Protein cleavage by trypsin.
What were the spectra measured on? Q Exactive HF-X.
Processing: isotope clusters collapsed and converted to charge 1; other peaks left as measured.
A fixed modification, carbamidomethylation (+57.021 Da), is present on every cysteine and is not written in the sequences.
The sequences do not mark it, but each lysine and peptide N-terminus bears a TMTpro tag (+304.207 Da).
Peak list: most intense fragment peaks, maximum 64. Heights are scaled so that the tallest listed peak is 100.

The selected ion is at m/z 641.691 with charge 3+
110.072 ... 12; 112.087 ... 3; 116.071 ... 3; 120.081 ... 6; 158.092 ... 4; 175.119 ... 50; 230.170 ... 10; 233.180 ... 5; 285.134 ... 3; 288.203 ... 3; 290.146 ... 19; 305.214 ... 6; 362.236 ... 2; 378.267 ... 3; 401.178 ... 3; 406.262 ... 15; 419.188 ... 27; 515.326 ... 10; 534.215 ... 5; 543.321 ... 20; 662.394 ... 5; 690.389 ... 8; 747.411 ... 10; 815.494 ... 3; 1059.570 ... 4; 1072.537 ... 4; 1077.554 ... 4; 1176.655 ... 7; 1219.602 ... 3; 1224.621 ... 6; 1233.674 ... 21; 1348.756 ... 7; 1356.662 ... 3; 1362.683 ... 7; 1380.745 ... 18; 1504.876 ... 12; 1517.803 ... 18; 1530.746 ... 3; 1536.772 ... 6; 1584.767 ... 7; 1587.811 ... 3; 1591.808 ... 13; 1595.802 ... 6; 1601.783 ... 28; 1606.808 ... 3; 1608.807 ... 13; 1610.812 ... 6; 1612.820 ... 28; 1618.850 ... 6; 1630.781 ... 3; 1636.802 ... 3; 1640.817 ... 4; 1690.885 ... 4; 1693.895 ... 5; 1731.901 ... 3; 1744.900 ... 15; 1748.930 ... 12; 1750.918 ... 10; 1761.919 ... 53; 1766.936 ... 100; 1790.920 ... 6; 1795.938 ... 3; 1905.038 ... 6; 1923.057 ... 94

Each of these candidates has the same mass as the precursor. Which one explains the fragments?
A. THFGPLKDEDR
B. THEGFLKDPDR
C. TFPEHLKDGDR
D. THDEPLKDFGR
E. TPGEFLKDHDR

Answer: A
The matched b and y ions number 13 for A, 7 for B, 5 for C, 6 for D and 5 for E.

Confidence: near certain, 99%
Matched peaks:
110.072	immonium H
112.087	immonium R-NH3
120.081	immonium F
158.092	y1-NH3
175.119	y1
290.146	y2
305.214	whole tag
378.267	a1
401.178	y3-H2O
406.262	b1
419.188	y3
515.326	a2
534.215	y4
543.321	b2
662.394	a3
690.389	b3
747.411	b4
1176.655	y7
1233.674	y8
1380.745	y9
1504.876	b8
1517.803	y10
1923.057	prec